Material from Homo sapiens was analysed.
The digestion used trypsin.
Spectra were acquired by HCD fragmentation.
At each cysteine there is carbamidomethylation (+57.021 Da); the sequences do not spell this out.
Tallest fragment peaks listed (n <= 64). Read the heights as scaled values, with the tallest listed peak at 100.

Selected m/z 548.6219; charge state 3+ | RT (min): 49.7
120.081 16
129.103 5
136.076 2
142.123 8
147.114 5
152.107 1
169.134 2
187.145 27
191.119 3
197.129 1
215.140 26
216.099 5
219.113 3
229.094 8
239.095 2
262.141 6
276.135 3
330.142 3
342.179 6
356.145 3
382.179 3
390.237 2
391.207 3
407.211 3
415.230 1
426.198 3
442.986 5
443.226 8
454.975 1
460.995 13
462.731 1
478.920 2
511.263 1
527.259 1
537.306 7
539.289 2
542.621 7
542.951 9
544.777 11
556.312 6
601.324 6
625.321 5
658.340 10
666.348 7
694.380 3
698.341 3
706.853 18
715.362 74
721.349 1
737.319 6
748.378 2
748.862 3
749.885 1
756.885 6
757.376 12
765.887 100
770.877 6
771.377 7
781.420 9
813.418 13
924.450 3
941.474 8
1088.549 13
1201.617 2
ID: ITNNLFQFEFKDK
Confidence: very high
Next best: none found
Modifications: none; Precursor error: +5.1 ppm; Bond coverage: 12 of 12; Protein match: Leucine-zipper-like transcriptional regulator 1 (LZTR1, Q8N653); Neutral mass: 1642.844 Da
Peak annotations: {"765.887": "y12++", "715.362": "y11++", "187.145": "a2", "215.140": "b2", "706.853": "y11-NH3++", "120.081": "imm F", "813.418": "y6", "1088.549": "y8", "757.376": "y12-NH3++", "544.777": "y8++", "658.340": "y10++", "542.951": "precursor-NH3+++", "443.226": "b4", "229.094": "internal NN", "941.474": "y7", "537.306": "y4", "542.621": "precursor-H2O+++", "666.348": "y5", "556.312": "b5", "601.324": "y9++", "342.179": "internal NNL", "756.885": "y12-H2O++", "262.141": "y2", "216.099": "internal TN", "147.114": "y1", "129.103": "y1-H2O", "330.142": "internal TNN", "276.135": "internal FQ", "924.450": "y7-NH3", "426.198": "b4-NH3", "407.211": "y6++", "539.289": "b5-NH3", "390.237": "y3", "462.731": "y7-NH3++", "415.230": "a4", "197.129": "b2-H2O"}